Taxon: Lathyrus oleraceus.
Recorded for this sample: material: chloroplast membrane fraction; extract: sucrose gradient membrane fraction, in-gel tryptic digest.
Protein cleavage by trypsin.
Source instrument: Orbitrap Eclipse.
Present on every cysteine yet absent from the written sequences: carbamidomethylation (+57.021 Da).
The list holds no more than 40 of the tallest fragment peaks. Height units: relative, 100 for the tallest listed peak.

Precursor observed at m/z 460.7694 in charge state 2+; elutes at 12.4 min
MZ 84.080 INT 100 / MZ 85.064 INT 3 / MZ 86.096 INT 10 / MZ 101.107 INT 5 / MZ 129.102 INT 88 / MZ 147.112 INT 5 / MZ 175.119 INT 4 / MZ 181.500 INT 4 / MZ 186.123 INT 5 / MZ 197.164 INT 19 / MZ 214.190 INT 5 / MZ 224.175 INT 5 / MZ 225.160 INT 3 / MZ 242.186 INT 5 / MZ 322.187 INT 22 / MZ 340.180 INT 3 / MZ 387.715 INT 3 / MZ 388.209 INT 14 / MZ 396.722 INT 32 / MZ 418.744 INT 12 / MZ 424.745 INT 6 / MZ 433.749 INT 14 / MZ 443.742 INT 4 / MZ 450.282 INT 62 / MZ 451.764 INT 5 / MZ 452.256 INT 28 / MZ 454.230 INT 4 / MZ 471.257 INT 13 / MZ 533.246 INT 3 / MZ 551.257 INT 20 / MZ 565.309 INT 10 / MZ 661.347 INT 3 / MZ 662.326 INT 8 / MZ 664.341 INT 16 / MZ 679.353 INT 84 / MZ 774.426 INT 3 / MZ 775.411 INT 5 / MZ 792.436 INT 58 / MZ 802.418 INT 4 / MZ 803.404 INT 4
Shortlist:
* KINDFRK (prob. 99%)
Molecular formula: C41H69N13O11; Theoretical neutral mass: 919.5240 Da; Precursor mass error: +0.3 ppm; Intensity explained: 80%; Bond coverage: 5 of 6; Order not shown by the fragments: F5-R6
Assigned peaks: 84.080 -> Imm-K-NH3, 86.096 -> Imm-L/I, 101.107 -> a1, 129.102 -> y1-H2O, 147.112 -> y1, 214.190 -> a2, 224.175 -> b2-H2O, 225.160 -> b2-NH3, 242.186 -> b2, 340.180 -> y5++, 387.715 -> b6++, 388.209 -> y6-NH3++, 396.722 -> y6++, 450.282 -> y3, 451.764 -> parent-H2O++, 452.256 -> parent-NH3++, 454.230 -> b4-NH3, 471.257 -> b4, 533.246 -> int NDFR, 565.309 -> y4, 661.347 -> y5-H2O, 662.326 -> y5-NH3, 679.353 -> y5, 774.426 -> b6, 775.411 -> y6-NH3, 792.436 -> y6